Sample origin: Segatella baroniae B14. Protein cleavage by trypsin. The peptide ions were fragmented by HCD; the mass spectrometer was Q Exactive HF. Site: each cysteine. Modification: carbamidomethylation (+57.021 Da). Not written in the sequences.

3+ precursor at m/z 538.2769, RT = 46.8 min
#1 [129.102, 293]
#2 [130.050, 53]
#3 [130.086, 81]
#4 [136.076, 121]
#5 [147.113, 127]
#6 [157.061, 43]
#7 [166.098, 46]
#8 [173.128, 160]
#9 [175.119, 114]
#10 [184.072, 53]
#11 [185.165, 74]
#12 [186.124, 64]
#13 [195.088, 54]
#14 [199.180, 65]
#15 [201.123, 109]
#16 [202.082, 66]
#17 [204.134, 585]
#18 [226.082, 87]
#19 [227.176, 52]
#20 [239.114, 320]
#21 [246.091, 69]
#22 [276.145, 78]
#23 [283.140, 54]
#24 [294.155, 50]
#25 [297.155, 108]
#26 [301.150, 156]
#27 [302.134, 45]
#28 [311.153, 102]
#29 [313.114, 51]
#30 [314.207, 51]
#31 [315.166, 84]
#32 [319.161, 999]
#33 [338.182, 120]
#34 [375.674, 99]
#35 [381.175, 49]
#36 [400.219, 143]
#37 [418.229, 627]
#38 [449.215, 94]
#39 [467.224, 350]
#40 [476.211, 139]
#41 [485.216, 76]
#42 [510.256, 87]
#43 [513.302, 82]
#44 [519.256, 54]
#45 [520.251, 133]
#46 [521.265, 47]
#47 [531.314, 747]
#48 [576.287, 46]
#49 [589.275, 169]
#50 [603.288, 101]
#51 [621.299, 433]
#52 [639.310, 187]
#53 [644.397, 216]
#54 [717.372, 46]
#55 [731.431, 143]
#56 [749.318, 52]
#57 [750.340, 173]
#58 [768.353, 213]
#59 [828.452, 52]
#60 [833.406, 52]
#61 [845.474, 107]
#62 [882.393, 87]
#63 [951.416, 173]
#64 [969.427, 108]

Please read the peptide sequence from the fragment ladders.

Precursor m/z = 538.2769, charge = 3+, neutral mass = 1611.809 Da.

From a start of water plus a proton (19.018), the y ions read from the C-terminal end:
y1 147.113: +128.095 = K
y2 204.134: +57.021 = G
y3 319.161: +115.027 = D
y4 418.229: +99.068 = V
y5 531.314: +113.085 = L/I
y6 644.397: +113.083 = L/I
y7 731.431: +87.034 = S
y8 845.474: +114.043 = N
MH+ exceeds the last y ion by 767.34, corresponding to a stretch of undetermined residues

Take a proton (1.007) as the start and read the b series from the N-terminus:
b2 239.114: +238.107 = a mass that would fit H + T
b3 338.182: +99.068 = V
b4 467.224: +129.042 = E
b6 639.310: +172.086 = a mass that would fit A + T
b7 768.353: +129.043 = E
b8 882.393: +114.040 = N
b9 969.427: +87.034 = S

Reading, N- to C-terminus: {238.107}VE{172.086}ENSLLVDGK (unresolved stretches are given as masses). L stands for leucine or isoleucine, which have the same mass.

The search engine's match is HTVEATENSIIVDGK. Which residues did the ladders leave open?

HT accounts for the 238.107 gap (calc. 238.107).
AT accounts for the 172.086 gap (calc. 172.085).
Whole peptide: calculated 1611.810 Da, measured 1611.809.

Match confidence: confident
Peak identities:
mz,ion
319.161,y3
531.314,y5
418.229,y4
204.134,y2
621.299,b6-H2O
467.224,b4
239.114,b2
129.102,y1-H2O
644.397,y6
768.353,b7
639.310,b6
951.416,b9-H2O
750.340,b7-H2O
173.128,internal-TV-CO
301.150,y3-H2O
731.431,y7
400.219,y4-H2O
476.211,b9-H2O^2
520.251,b5-H2O
147.113,y1
338.182,b3
201.123,internal-TV
969.427,b9
297.155,internal-NSI-H2O
845.474,y8
311.153,b6-H2O^2
375.674,b7-H2O^2
449.215,b4-H2O
882.393,b8
315.166,internal-NSI
513.302,y5-H2O
130.086,y1-NH3
485.216,b9^2
202.082,internal-NS
199.180,internal-II-CO
186.124,y2-H2O
184.072,internal-NS-H2O
828.452,y8-NH3
227.176,internal-II
314.207,internal-SII
302.134,y3-NH3